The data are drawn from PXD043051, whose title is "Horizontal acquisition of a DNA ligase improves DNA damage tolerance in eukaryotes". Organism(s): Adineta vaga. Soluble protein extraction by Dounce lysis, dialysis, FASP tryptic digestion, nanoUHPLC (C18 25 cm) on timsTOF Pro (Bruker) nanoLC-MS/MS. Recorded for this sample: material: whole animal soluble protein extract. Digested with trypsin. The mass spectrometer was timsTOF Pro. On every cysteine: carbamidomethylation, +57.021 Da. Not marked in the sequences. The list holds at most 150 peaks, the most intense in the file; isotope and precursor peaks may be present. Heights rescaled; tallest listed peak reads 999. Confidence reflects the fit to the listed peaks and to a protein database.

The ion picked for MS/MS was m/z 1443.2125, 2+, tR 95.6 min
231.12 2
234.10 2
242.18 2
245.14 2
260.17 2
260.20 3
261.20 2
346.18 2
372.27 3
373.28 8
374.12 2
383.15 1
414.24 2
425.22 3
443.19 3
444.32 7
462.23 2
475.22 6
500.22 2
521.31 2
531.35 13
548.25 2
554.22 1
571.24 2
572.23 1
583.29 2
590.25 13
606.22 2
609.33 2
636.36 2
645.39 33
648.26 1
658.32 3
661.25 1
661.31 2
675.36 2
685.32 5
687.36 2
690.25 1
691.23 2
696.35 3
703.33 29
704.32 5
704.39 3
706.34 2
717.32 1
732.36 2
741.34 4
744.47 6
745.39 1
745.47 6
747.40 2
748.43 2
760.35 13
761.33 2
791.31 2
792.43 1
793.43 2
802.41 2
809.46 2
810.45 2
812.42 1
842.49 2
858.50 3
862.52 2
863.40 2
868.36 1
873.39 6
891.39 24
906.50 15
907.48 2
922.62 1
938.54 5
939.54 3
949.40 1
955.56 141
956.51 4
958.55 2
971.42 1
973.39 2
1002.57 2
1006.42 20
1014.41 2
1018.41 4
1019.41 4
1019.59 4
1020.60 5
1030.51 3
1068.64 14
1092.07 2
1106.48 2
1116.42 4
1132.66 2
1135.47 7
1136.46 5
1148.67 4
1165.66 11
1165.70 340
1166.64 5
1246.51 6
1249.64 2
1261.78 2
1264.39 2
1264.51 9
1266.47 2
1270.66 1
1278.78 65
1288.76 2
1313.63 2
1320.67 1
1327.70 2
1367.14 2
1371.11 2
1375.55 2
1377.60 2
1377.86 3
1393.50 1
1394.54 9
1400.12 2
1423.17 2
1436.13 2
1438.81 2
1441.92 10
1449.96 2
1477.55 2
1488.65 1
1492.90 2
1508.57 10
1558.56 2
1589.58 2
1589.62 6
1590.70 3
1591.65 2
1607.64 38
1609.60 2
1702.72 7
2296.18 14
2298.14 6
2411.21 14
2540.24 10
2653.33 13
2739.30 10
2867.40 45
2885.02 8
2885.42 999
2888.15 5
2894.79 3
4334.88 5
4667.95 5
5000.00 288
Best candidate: TMLEDLGMDEEEDVIPLPNVNSAILK
Certainty: 0.99
Could also be: none found
Modified residues: none | Calculated mass: 2884.4086 Da | Share of listed intensity explained: 76% | Cleavages seen: 23 of 25
Fragment assignments: 260.20 (y2), 373.28 (y3), 444.32 (y4), 531.35 (y5), 645.39 (y6), 744.47 (y7), 858.50 (y8), 955.56 (y9), 1068.64 (y10), 1165.70 (y11), 1278.78 (y12), 1377.86 (y13), 2296.18 (y21), 2411.21 (y22), 2540.24 (y23), 2653.33 (y24), 346.18 (b3), 475.22 (b4), 590.25 (b5), 703.33 (b6), 760.35 (b7), 891.39 (b8), 1006.42 (b9), 1135.47 (b10), 1264.51 (b11), 1508.57 (b13), 1607.64 (b14), 2739.30 (b25), 242.18 (y2-H2O), 938.54 (y9-NH3), 1148.67 (y11-NH3), 572.23 (b5-H2O), 685.32 (b6-H2O), 873.39 (b8-H2O), 1246.51 (b11-H2O), 1375.55 (b12-H2O), 1589.62 (b14-H2O), 1702.72 (b15-H2O), 732.36 (a7), 863.40 (a8), 2885.42 (precursor), 425.22 (int(PNVN)), 521.31 (int(PLPNV)), 745.47 (y7 M+1), 939.54 (y9-NH3 M+1), 1136.46 (b10 M+1)